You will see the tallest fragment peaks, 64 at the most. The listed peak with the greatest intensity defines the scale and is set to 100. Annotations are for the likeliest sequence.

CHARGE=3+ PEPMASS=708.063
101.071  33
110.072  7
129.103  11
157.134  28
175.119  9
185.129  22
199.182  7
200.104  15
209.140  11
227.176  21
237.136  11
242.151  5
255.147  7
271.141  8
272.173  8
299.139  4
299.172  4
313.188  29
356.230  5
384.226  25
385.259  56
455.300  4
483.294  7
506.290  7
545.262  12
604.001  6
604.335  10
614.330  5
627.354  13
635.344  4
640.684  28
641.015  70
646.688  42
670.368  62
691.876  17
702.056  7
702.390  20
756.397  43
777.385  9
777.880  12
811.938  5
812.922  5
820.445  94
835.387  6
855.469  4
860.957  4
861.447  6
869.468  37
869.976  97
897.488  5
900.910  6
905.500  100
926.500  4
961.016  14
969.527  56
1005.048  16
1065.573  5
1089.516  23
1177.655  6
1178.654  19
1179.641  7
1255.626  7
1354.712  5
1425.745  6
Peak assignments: 101.071 -> Q immonium | 157.134 -> a2 | 175.119 -> y1 | 185.129 -> b2 | 200.104 -> internal AQ | 242.151 -> internal QL | 255.147 -> y2-NH3 | 271.141 -> internal AQA | 272.173 -> y2 | 299.172 -> internal QAV | 313.188 -> b3 | 356.230 -> a4 | 384.226 -> b4 | 385.259 -> y3 | 455.300 -> a5 | 483.294 -> b5 | 506.290 -> y8^2 | 604.001 -> y15^3 | 604.335 -> y15^3 13C | 614.330 -> y5 | 627.354 -> y10^2 | 646.688 -> y16^3 | 670.368 -> y17^3 | 691.876 -> y11^2 | 702.056 -> precursor-H2O^3 | 702.390 -> precursor-NH3^3 | 756.397 -> y12^2 | 820.445 -> y13^2 | 855.469 -> y7 | 860.957 -> b15-NH3^2 | 869.468 -> b8 | 869.976 -> y14^2 | 905.500 -> y15^2 | 961.016 -> y16-NH3^2 | 969.527 -> y16^2 | 1005.048 -> y17^2
Assignment: LAQAVKEELERQLNDLPR
Reliability: almost certain, 99%
Formula: C91H156N28O30 | Calculated mass: 2121.1542 Da | Backbone bonds with an ion: 14 of 17 | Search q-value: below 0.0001 | Protein: Histidinol dehydrogenase (hisD, A0A1M6IUS5) | Location: 274-291 | Precursor neutral mass: 2121.167 Da

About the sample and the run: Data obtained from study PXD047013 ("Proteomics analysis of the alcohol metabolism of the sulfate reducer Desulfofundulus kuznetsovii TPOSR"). The origin of the sample is Desulfofundulus sp. TPOSR. The sample: strain: TPOSR (DSM 110707); genome: GCF_011393055.1; material: cells; treatment: lactate (20 mM) as electron donor; time: mid-exponential phase. The peptides come from proteins digested with trypsin. Fragment spectra were generated by HCD and measured on Orbitrap Exploris 480.